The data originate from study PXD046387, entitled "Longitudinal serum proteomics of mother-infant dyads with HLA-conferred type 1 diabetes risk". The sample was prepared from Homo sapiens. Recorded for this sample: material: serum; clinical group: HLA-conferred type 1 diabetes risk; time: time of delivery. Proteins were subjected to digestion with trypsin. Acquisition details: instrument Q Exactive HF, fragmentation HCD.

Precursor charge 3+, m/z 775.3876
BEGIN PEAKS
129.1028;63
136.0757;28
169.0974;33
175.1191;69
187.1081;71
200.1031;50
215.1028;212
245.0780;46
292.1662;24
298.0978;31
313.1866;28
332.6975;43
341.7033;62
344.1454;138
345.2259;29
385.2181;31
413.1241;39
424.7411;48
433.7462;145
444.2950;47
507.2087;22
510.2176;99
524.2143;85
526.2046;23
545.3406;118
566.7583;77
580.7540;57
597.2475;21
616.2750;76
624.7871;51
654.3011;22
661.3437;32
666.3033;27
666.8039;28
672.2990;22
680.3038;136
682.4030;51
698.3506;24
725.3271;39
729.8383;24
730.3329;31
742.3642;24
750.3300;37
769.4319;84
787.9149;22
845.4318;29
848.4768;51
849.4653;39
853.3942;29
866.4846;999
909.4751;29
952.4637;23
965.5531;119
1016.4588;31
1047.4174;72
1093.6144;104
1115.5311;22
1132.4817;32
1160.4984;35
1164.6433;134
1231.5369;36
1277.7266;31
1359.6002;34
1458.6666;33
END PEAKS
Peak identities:
ion	m/z
Y immonium	136.0757
y1	175.1191
a2	187.1081
internal AQ	200.1031
b2	215.1028
internal DE	245.0780
internal YK	292.1662
internal C[+57.0215]H	298.0978
internal LAQ	313.1866
y6-H2O++	332.6975
y6++	341.7033
b3	344.1454
y3	345.2259
y7++	385.2181
internal DC[+57.0215]H	413.1241
y8-H2O++	424.7411
y8++	433.7462
y4	444.2950
b4	507.2087
b8++	524.2143
internal DC[+57.0215]HL	526.2046
y5	545.3406
b9++	580.7540
b10++	616.2750
b11++	680.3038
y6	682.4030
b12++	729.8383
y19+++	742.3642
b6	750.3300
y7	769.4319
y14++	787.9149
y15++	845.4318
y8-H2O	848.4768
y8-NH3	849.4653
y8	866.4846
y16++	909.4751
y9	965.5531
b8	1047.4174
y10	1093.6144
b9	1160.4984
y11	1164.6433
b10	1231.5369
y12	1277.7266
b11	1359.6002
b12	1458.6666
Candidate: VDEYKDC[+57.0215]HLAQVPSHTVVAR - very high
Elemental formula: C100H158N30O32S
Precursor mass error: +1.3 ppm
Matched intensity: 84%
Backbone bonds with an ion: 17 of 19
Taxon: Homo sapiens
Precursor neutral mass: 2323.141 Da
Order not fixed by the main ion series: C7-H8, V18-A19